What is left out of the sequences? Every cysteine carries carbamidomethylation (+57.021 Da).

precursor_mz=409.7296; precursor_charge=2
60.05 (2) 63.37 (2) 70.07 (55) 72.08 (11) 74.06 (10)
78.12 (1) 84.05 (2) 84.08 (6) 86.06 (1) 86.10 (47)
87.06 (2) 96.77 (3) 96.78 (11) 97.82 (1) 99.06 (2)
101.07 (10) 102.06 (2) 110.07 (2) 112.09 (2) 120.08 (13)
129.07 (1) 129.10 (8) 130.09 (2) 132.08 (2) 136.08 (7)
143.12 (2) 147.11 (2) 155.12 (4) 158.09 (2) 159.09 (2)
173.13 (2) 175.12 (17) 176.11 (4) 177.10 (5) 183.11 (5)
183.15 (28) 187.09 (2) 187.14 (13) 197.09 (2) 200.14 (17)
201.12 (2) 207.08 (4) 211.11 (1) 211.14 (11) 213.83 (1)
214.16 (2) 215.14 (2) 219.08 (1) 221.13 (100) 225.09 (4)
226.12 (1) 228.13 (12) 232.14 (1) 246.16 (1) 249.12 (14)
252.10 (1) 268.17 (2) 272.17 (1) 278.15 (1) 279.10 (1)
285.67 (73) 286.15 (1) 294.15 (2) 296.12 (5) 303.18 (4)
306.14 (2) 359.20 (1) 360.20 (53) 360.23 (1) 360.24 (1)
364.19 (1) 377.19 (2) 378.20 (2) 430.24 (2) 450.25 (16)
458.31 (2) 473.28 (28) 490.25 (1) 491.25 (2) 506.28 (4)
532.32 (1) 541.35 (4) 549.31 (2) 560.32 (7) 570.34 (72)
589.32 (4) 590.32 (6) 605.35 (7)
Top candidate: TFPLGAGR
P(correct): 0.99
Formula: C37H59N11O10
Monoisotopic mass: 817.4446 Da
Mass error: +0.0 ppm
Matched intensity: 70%
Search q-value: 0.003
Measured neutral mass: 817.445 Da
Specificity: one end was not made by the enzyme
Order taken from the database: none
Annotated peaks: immonium P at 70.07 | a1 at 74.06 | immonium L/I at 86.10 | int. GA-CO at 101.07 | immonium R-NH3 at 112.09 | immonium F at 120.08 | int. GA at 129.07 | y1-NH3 at 158.09 | y1 at 175.12 | int. PL-CO at 183.15 | int. PL at 211.14 | a2 at 221.13 | y2 at 232.14 | b2 at 249.12 | int. PLG at 268.17 | y6 2+ at 285.67 | y3-NH3 at 286.15 | y3 at 303.18 | y7 2+ at 359.20 | y4 at 360.20 | y5 at 473.28 | y6 at 570.34

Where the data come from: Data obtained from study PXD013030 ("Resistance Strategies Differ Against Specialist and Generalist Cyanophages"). Sample details: organism: Synechococcus; treatment: cyanophage infection. The protein sample was treated with trypsin for digestion. Fragment spectra were generated by HCD and measured on Q Exactive.